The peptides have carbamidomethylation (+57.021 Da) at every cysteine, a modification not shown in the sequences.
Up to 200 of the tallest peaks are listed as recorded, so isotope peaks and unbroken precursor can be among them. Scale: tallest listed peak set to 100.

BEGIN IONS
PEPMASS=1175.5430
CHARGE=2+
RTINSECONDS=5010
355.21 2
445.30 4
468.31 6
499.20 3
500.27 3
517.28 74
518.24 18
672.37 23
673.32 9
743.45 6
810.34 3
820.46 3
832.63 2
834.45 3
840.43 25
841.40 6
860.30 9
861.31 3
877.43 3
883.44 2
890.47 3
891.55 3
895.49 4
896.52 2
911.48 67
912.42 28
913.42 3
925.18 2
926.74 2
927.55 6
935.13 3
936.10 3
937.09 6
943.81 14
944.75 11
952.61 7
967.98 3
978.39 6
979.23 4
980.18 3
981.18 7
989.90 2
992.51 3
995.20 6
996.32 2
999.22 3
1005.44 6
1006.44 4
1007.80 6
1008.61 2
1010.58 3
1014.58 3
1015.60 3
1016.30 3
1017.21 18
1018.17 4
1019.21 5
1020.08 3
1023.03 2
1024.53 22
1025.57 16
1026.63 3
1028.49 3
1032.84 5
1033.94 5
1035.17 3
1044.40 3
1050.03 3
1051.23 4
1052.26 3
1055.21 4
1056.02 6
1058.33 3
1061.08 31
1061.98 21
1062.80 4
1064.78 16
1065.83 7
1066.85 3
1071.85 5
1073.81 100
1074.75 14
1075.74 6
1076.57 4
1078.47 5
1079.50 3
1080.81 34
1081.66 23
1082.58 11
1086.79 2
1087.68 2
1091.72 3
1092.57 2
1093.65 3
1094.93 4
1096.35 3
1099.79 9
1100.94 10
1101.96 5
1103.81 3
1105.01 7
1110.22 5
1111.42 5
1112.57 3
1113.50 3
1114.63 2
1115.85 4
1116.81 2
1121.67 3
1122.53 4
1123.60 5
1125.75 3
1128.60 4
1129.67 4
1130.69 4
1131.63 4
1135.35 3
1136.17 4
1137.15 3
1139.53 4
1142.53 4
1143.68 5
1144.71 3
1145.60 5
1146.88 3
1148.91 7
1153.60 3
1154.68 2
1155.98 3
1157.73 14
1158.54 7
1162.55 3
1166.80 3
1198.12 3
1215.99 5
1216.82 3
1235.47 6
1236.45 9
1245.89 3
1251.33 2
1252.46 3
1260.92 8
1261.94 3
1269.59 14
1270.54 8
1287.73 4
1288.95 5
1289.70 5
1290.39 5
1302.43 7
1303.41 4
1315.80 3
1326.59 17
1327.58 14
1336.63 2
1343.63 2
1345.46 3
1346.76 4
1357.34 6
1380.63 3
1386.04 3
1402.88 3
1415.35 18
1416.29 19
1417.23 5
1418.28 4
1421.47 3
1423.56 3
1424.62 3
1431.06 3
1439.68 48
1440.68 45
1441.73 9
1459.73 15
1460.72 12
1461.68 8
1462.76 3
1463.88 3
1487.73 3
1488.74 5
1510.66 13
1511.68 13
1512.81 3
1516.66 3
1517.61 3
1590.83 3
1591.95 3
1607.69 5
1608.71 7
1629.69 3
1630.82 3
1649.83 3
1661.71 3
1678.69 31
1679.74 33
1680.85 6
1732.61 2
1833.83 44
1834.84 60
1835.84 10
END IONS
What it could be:
- RASSDPPEAPCTGPPSAPQELW | 99%
Precursor mass error: +0.8 ppm
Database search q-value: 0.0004
Fragment matches: y5 672.37 | y6 743.45 | y8 927.55 | y9 1024.53 | y13 1439.68 | y14 1510.66 | y17 1833.83 | b5 517.28 | b8 840.43 | b9 911.48 | b12 1269.59 | b13 1326.59 | b14 1423.56 | b16 1607.69 | b17 1678.69 | b20++ 1017.21 | b21++ 1073.81 | b5-H2O 499.20 | b5-NH3 500.27 | b17-NH3 1661.71 | a9 883.44 | b5 iso1 518.24 | y5 iso1 673.32 | b8 iso1 841.40 | b9 iso1 912.42 | y9 iso1 1025.57 | b12 iso1 1270.54 | b13 iso1 1327.58 | b14 iso1 1424.62 | y13 iso1 1440.68 | y14 iso1 1511.68 | b17 iso1 1679.74 | y17 iso1 1834.84

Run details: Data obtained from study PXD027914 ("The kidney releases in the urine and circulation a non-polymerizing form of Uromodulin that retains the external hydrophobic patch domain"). The sample was sourced from Homo sapiens. The digestion used chymotrypsin. Fragmentation | CID. Low-resolution MS/MS; allow 0.5 m/z on fragment masses.